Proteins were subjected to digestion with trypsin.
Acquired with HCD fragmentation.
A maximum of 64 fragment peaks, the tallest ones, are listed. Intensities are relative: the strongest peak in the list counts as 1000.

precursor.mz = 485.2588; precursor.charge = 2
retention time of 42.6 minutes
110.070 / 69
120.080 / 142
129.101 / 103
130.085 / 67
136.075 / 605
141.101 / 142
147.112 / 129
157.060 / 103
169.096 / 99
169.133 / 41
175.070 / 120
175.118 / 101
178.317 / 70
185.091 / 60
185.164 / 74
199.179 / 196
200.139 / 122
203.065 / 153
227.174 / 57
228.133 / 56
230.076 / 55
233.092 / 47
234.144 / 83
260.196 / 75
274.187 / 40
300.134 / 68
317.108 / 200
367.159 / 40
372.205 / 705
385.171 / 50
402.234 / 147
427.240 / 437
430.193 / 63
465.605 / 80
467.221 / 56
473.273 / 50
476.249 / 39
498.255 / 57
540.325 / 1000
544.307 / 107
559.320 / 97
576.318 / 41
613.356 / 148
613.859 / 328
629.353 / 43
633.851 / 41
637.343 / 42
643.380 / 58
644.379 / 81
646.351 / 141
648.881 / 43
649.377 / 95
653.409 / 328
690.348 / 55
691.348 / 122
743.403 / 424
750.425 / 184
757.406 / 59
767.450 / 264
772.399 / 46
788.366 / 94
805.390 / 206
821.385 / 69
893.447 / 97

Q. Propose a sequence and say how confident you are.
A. SDNLLH[Oxidation]VR
Confidence in the match: 0.90
Also possible: none found

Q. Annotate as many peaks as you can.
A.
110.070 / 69 Imm-H
120.080 / 142 ?
129.101 / 103 ?
130.085 / 67 ?
136.075 / 605 ?
141.101 / 142 ?
147.112 / 129 ?
157.060 / 103 ?
169.096 / 99 ?
169.133 / 41 ?
175.070 / 120 a2
175.118 / 101 y1
178.317 / 70 ?
185.091 / 60 ?
185.164 / 74 ?
199.179 / 196 ?
200.139 / 122 ?
203.065 / 153 b2
227.174 / 57 ?
228.133 / 56 ?
230.076 / 55 ?
233.092 / 47 ?
234.144 / 83 ?
260.196 / 75 ?
274.187 / 40 y2
300.134 / 68 ?
317.108 / 200 b3
367.159 / 40 ?
372.205 / 705 ?
385.171 / 50 ?
402.234 / 147 ?
427.240 / 437 y3
430.193 / 63 b4
465.605 / 80 ?
467.221 / 56 ?
473.273 / 50 ?
476.249 / 39 parent-H2O^2
498.255 / 57 ?
540.325 / 1000 y4
544.307 / 107 ?
559.320 / 97 ?
576.318 / 41 ?
613.356 / 148 ?
613.859 / 328 ?
629.353 / 43 ?
633.851 / 41 ?
637.343 / 42 ?
643.380 / 58 ?
644.379 / 81 ?
646.351 / 141 ?
648.881 / 43 ?
649.377 / 95 ?
653.409 / 328 y5
690.348 / 55 ?
691.348 / 122 ?
743.403 / 424 ?
750.425 / 184 y6-NH3
757.406 / 59 ?
767.450 / 264 y6
772.399 / 46 ?
788.366 / 94 ?
805.390 / 206 ?
821.385 / 69 ?
893.447 / 97 ?

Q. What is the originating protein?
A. Signal sequence receptor alpha chain (Rt10032_c14g5278, A0A511KLL6, Rhodotorula toruloides), residues 46 to 53 (not unique: other genes encoding it, 2).